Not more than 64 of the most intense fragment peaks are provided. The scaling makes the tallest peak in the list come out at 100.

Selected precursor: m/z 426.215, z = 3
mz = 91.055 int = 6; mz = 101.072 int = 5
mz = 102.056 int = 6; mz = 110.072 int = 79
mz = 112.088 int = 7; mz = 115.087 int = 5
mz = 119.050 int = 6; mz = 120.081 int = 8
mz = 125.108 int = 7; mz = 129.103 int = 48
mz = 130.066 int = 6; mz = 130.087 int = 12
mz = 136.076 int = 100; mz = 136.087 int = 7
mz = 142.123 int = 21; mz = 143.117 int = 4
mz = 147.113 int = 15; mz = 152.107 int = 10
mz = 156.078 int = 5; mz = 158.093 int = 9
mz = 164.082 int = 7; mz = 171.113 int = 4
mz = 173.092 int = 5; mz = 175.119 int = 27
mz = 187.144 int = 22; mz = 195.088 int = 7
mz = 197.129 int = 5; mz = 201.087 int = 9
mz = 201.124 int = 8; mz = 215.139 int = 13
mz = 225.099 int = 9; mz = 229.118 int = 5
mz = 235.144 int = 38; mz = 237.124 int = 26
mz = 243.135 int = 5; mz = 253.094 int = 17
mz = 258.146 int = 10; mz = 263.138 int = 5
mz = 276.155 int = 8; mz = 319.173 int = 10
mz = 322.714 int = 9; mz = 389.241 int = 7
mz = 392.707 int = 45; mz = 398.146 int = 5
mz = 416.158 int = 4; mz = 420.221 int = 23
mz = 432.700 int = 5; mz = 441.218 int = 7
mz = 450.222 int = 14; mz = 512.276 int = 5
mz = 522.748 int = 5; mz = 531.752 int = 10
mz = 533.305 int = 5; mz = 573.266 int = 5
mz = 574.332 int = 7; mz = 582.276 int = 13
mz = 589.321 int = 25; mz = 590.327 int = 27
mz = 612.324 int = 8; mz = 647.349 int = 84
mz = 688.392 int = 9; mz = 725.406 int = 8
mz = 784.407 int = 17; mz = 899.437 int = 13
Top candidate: LTYN[+0.9840]HGGITGSR
ID confidence: 0.99
Mods: deamidation on N4; Calculated monoisotopic mass: 1275.6208 Da; Backbone bonds with an ion: 10 of 11; From protein: IgGFc-binding protein (FCGBP, Q9Y6R7); Residues: 276-287; Observed mass: 1275.623 Da
Peak annotations:
m/z 110.07: imm H
m/z 112.09: imm R-NH3
m/z 136.08: imm Y
m/z 143.12: internal-GI-CO
m/z 158.09: y1-NH3
m/z 171.11: internal-GI
m/z 175.12: y1
m/z 187.14: a2
m/z 195.09: internal-HG
m/z 197.13: b2-H2O
m/z 215.14: b2
m/z 225.10: internal-N[+0.9840]H-CO
m/z 253.09: internal-N[+0.9840]H
m/z 319.17: y3
m/z 392.71: y8^2
m/z 416.16: internal-YN[+0.9840]H
m/z 420.22: y4
m/z 441.22: y9-H2O^2
m/z 450.22: y9^2
m/z 522.75: y10-H2O^2
m/z 531.75: y10^2
m/z 533.31: y5
m/z 573.27: y11-H2O^2
m/z 582.28: y11^2
m/z 590.33: y6
m/z 647.35: y7
m/z 784.41: y8
m/z 899.44: y9

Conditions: The biological source of the sample is Homo sapiens. Conditions of this sample: material: colon mucosa biopsy (sigmoid); clinical group: healthy control; method: nanoLC C18, Q Exactive Plus, positive DDA, label-free. Protease used: trypsin. Peptides were fragmented with HCD.